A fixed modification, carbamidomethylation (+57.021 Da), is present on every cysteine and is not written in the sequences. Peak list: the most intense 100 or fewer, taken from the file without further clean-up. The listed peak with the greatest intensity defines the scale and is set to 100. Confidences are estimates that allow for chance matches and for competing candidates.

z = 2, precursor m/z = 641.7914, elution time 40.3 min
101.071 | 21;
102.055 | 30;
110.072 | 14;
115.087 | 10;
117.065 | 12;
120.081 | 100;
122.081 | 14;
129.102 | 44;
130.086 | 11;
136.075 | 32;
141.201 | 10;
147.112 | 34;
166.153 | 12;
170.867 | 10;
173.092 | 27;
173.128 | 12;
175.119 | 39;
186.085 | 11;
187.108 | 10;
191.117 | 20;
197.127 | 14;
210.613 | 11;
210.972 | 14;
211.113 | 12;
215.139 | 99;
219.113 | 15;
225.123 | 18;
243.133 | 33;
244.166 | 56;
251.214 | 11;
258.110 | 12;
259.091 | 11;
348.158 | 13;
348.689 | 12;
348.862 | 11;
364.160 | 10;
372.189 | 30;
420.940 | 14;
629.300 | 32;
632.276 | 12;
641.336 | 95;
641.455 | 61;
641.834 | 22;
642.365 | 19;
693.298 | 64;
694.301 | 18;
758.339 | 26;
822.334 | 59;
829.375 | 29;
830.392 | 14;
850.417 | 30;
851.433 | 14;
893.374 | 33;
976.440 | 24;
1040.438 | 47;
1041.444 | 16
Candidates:
1. EIFAEGNEM(+15.99)AR, 99%
PTMs: oxidation on M9
Chemical formula: C53H83N15O20S
Mass error: +1.8 ppm
Matched intensity: 49%
Backbone bonds with an ion: 5 of 10
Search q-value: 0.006
Measured neutral mass: 1281.568 Da
Fragment annotation: 175.119 -> y1 +R | 693.298 -> y6 | 822.334 -> y7 +E | 893.374 -> y8 +A | 1040.438 -> y9 +F | 243.133 -> b2 +EI | 758.339 -> y7-64 | 829.375 -> y8-64 | 976.440 -> y9-64 | 225.123 -> b2-18 | 372.189 -> b3-18 | 629.300 -> b6-18 | 102.055 -> a1 | 215.139 -> a2 | 191.117 -> internal FA-28 | 219.113 -> internal FA | 120.081 -> imm(F) | 694.301 -> y6 13C | 1041.444 -> y9 13C

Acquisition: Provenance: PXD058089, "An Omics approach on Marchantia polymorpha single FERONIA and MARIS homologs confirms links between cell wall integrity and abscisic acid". Taxonomy: Marchantia polymorpha. Recorded for this sample: run type: fraction series; material: thallus with rhizoids; pooled conditions: Tak-1, Tak-2, Mpfer-1, Mpmri-1; extract: strong cation exchange fractionation; fraction: SCX fraction 6. Digested with trypsin. Acquisition details: instrument Q Exactive Plus, fragmentation HCD.